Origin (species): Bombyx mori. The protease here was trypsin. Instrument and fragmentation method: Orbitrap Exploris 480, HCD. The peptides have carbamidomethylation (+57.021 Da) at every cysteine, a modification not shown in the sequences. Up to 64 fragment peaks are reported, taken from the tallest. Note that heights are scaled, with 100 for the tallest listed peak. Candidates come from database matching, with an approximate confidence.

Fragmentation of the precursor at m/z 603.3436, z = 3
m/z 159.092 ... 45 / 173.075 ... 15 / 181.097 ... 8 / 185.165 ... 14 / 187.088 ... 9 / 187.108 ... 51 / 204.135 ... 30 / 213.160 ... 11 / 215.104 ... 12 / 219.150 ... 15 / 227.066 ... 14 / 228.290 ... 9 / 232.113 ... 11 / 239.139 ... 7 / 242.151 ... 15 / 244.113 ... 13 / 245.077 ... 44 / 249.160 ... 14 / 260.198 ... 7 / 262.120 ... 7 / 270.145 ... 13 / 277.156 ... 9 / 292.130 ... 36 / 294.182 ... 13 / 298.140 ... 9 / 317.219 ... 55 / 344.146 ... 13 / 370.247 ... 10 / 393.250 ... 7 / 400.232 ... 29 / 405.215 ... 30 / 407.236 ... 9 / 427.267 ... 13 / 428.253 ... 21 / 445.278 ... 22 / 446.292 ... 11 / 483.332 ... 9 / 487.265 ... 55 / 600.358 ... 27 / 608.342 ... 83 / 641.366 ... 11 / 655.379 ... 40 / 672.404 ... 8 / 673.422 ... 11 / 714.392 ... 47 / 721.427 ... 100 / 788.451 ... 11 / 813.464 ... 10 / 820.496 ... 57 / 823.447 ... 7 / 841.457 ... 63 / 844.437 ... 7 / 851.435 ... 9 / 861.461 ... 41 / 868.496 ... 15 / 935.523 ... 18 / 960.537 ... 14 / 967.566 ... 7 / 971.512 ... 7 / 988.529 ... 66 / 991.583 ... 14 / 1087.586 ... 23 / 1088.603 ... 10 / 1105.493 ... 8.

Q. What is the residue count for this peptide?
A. Its length is 15 residues.

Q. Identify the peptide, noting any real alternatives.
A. KLQIGDWFVLYQLGK
Conf.: confident, 99%

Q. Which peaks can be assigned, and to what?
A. 721.427 -> y6, 608.342 -> y5, 988.529 -> b8, 841.457 -> b7, 820.496 -> y7, 317.219 -> y3, 187.108 -> y2-NH3, 159.092 -> Imm-W, 655.379 -> b6, 292.130 -> YQ internal, 204.135 -> y2, 405.215 -> LYQ internal, 445.278 -> y4, 428.253 -> y4-NH3, 242.151 -> LQ internal, 960.537 -> a8, 185.165 -> VL-CO internal, 249.160 -> LY-CO internal, 427.267 -> y4-H2O, 213.160 -> VL internal, 370.247 -> b3, 813.464 -> a7, 277.156 -> LY internal, 483.332 -> b4, 823.447 -> b7-H2O, 967.566 -> y8

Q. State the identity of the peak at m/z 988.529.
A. m/z 988.529 is identified as b8, representing the first 8 residues (KLQIGDWF), charge 1+.

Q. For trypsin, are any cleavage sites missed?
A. 1 left uncut: after K1.

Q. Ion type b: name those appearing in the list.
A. b3, b4, b6, b7 and b8.